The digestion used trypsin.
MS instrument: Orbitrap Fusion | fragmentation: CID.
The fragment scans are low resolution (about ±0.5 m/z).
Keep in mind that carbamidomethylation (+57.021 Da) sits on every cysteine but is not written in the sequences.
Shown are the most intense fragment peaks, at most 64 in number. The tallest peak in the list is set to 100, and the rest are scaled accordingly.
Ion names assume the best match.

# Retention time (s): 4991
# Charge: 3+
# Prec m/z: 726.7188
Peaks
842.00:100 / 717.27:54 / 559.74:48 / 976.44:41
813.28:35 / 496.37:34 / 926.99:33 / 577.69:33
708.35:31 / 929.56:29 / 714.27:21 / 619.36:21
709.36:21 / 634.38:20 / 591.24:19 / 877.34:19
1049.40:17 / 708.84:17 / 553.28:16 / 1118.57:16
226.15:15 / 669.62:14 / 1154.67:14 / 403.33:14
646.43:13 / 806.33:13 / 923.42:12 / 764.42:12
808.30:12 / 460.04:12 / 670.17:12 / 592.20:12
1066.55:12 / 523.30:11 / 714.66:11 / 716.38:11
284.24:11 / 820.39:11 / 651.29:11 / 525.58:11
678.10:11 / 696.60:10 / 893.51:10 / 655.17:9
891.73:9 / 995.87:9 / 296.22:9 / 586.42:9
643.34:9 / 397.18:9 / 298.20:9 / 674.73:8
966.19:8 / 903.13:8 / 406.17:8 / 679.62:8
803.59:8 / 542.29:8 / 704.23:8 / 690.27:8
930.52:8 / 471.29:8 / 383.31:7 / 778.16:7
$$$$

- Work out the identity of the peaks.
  {"y5": 651.29, "y13^2+": 716.38, "y15^2+": 813.28, "y16^2+": 842.00, "y18^2+": 926.99, "y19^2+": 976.44, "b5": 496.37, "b6": 553.28, "b13^2+": 643.34, "b15^2+": 714.27, "b16^2+": 764.42, "a3": 298.20, "y17^2+ or y8-17": 877.34}

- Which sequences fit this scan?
  - LIVVAGPPSTHDPAATLEYAR | secure, 99%

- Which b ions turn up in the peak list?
  b5, b6, b13, b15 and b16.